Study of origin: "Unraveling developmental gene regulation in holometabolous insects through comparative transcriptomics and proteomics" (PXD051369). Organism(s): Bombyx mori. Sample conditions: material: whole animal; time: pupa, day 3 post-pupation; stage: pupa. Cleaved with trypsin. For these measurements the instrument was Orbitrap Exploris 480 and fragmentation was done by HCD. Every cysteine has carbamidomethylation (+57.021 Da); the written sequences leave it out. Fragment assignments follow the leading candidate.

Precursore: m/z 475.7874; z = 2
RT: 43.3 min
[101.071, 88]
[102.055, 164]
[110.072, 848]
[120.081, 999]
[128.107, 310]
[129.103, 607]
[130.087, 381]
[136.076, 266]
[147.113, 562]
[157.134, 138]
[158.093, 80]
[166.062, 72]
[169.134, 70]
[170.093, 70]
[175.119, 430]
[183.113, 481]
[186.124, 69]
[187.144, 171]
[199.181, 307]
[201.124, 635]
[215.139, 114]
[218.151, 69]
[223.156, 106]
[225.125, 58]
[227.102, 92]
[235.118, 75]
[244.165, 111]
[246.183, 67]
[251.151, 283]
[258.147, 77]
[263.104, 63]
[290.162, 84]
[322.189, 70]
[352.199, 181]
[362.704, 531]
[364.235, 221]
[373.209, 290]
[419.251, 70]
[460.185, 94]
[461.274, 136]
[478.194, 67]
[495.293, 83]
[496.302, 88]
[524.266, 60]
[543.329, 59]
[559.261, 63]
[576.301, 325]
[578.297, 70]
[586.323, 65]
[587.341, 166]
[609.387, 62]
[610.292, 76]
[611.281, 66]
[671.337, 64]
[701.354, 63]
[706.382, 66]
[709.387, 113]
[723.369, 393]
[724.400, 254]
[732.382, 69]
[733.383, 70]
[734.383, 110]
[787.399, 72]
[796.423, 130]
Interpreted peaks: y1 = 147.113, y3 = 373.209, y5 = 587.341, y6 = 724.400, y6++ = 362.704, y7++ = 419.251, b3 = 364.235, y1-H2O = 129.103, y1-NH3 = 130.087, y2-H2O = 258.147, a2 = 199.181, HLT internal = 352.199, immonium E = 102.055, immonium H = 110.072
Candidate: IIHLTPEK - 98%
Modified residues: none
Elemental formula: C44H75N11O12
Error: +0.6 ppm
Bond coverage: 5 of 7
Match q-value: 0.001
From protein: CSD domain-containing protein (A0A8R1WNZ1)
Protein positions: 111-118
Protein's organism: Bombyx mori
Precursor neutral mass: 949.560 Da